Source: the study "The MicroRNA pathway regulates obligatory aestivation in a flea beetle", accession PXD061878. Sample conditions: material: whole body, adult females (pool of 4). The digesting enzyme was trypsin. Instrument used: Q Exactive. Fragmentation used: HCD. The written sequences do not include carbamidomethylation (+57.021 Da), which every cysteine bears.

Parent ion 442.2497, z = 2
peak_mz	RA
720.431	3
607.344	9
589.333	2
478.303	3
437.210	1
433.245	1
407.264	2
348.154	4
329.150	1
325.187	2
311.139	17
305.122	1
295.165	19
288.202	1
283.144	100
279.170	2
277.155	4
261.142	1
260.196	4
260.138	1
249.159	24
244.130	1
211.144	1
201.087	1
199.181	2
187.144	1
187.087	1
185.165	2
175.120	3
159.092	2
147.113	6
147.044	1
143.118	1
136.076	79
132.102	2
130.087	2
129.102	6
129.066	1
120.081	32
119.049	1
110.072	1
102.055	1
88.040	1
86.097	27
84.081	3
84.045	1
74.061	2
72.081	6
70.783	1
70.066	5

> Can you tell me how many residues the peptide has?
7 residues in total.

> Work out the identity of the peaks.
ion	m/z
y1 +K	147.113
y2 +L	260.196
y3 +F	407.264
y4 +A	478.303
y5 +E	607.344
y6 +L	720.431
b2 +YL	277.155
y1-H2O	129.102
y1-NH3	130.087
y5-H2O	589.333
a2	249.159
precursor-H2O++	433.245
internal EA	201.087
internal EAF	348.154
imm(E-H2O)	84.045
imm(K-NH3)	84.081
imm(L/I)	86.097
imm(E)	102.055
imm(F)	120.081
imm(Y)	136.076

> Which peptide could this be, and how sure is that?
#1 YLEAFLK [0.99]

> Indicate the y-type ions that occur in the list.
y1, y2, y3, y4, y5 and y6.

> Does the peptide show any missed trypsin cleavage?
Missed cleavages: none.

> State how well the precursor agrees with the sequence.
With a calculated m/z of 442.2498, the error comes to -0.3 ppm.